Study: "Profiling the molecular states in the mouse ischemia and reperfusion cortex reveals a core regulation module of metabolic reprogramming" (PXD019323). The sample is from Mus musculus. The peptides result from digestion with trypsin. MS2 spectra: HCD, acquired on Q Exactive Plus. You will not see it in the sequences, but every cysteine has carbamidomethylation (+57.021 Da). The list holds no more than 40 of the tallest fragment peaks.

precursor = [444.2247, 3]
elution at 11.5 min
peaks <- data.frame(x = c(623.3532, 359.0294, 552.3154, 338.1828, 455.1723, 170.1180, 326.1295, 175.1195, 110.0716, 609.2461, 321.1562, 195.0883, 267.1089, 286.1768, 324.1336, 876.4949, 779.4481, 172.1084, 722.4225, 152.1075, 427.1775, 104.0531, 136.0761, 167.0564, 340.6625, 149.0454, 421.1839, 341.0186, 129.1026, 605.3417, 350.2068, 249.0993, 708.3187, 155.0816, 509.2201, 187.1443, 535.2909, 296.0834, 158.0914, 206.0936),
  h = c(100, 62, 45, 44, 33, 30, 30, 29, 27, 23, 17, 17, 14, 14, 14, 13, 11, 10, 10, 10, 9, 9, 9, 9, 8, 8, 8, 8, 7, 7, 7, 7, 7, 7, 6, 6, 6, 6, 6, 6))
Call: MGHEPGVAK[hydroxyisobutyryl]YR (90%)
Calculated monoisotopic mass: 1329.6500 Da | Matched intensity: 74% | Bond coverage: 8 of 10 | Measured neutral mass: 1329.652 Da | Order not fixed by the main ion series: M1-H3
What each peak is:
mz,ion
175.1195,y1
338.1828,y2
552.3154,y3
623.3532,y4
722.4225,y5
779.4481,y6
876.4949,y7
326.1295,b3
455.1723,b4
609.2461,b6
708.3187,b7
158.0914,y1-NH3
321.1562,y2-NH3
535.2909,y3-NH3
605.3417,y4-H2O
427.1775,a4
155.0816,int PG
195.0883,int GH
249.0993,int HE-H2O
267.1089,int HE
286.1768,int AK[hydroxyisobutyryl]
324.1336,int GHE
421.1839,int GHEP
104.0531,Imm-M
110.0716,Imm-H
136.0761,Imm-Y